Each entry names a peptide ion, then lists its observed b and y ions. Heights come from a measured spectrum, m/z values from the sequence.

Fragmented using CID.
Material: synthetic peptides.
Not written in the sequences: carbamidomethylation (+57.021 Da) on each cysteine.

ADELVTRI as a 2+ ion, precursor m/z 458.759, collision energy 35
132.102 3 y1
187.071 11 b2
244.663 1 y4^2
288.203 15 y2
316.114 13 b3
365.727 9 y6^2
389.251 60 y3
393.211 100 b7^2
423.240 3 y7^2
429.198 34 b4
488.319 65 y4
528.266 33 b5
601.403 22 y5
629.314 7 b6
730.446 10 y6
785.415 52 b7

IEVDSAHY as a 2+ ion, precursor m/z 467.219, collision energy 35
182.081 2 y1
243.134 54 b2
319.140 1 y2
342.202 6 b3
376.682 4 b7^2
390.177 2 y3
410.677 2 y7^2
457.229 4 b4
477.209 5 y4
592.236 20 y5
691.305 100 y6
752.357 2 b7
820.347 8 y7

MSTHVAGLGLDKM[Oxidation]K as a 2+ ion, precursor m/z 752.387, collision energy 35
294.148 10 y2
422.243 25 y3
439.244 10 y8^2
457.186 25 b4
537.270 10 y4
556.255 60 b5
592.826 30 y11^2
627.292 35 b6
643.350 35 y12^2
679.334 25 b13^2
684.313 10 b7
686.866 10 y13^2
707.376 35 y6
797.397 35 b8
820.460 10 y7
854.419 10 b9
877.481 50 y8
948.518 100 y9
967.503 15 b10
1047.587 30 y10
1082.530 55 b11
1210.625 25 b12